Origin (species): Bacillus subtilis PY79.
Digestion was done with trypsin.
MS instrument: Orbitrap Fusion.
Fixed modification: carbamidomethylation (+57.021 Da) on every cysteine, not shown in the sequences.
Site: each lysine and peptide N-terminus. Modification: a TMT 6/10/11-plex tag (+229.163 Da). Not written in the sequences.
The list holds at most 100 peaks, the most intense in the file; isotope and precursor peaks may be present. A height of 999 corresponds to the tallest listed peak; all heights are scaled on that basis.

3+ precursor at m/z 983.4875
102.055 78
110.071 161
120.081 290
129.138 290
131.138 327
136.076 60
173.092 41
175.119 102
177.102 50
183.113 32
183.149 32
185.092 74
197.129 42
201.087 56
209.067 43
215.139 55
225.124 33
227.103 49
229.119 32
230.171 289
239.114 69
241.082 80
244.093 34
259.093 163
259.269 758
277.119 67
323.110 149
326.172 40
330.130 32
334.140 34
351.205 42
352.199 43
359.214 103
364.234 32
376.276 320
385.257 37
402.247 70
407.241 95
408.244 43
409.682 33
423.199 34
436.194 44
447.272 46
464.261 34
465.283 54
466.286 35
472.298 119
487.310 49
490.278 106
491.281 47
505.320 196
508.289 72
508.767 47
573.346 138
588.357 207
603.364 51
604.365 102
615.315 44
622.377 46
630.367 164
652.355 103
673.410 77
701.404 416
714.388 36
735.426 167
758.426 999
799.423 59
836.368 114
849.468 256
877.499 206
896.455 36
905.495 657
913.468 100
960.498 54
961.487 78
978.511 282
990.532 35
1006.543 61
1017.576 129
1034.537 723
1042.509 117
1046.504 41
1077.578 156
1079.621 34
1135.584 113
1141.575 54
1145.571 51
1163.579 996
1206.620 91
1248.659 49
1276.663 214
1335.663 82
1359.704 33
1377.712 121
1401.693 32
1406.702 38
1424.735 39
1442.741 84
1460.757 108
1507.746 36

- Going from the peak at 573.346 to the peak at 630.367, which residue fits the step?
  Gap of 57.021 observed, consistent with residue mass 57.021 for glycine (G).

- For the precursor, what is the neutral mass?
  The calculation (m/z − 1.00728) × 3 returns 2947.441 Da.

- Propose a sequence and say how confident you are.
    ELTGAGFEELTTAEEVENFM(+15.99)EK: 0.99

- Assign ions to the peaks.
  102.055 Imm-E; 120.081 Imm-F; 129.138 reporter; 131.138 reporter; 173.092 internal TA; 197.129 internal LT-H2O; 201.087 internal AE; 215.139 internal LT; 229.119 internal EV; 230.171 tag ion; 241.082 internal EE-H2O; 244.093 internal EN; 259.093 internal EE; 277.119 internal FE; 330.130 internal AEE; 334.140 internal GFE; 359.214 b1; 376.276 y1; 472.298 b2; 487.310 y2-H2O; 505.320 y2; 573.346 b3; 588.357 y3-CH4SO; 630.367 b4; 652.355 y3; 673.410 a5; 701.404 b5; 735.426 y4-CH4SO; 758.426 b6; 799.423 y4; 849.468 y5-CH4SO; 877.499 a7; 905.495 b7; 913.468 y5; 978.511 y6-CH4SO; 1006.543 a8; 1034.537 b8; 1042.509 y6; 1077.578 y7-CH4SO; 1135.584 a9; 1141.575 y7; 1145.571 b9-H2O; 1163.579 b9; 1206.620 y8-CH4SO; 1276.663 b10; 1335.663 y9-CH4SO; 1359.704 b11-H2O; 1377.712 b11; 1406.702 y10-CH4SO; 1460.757 b12-H2O; 1507.746 y11-CH4SO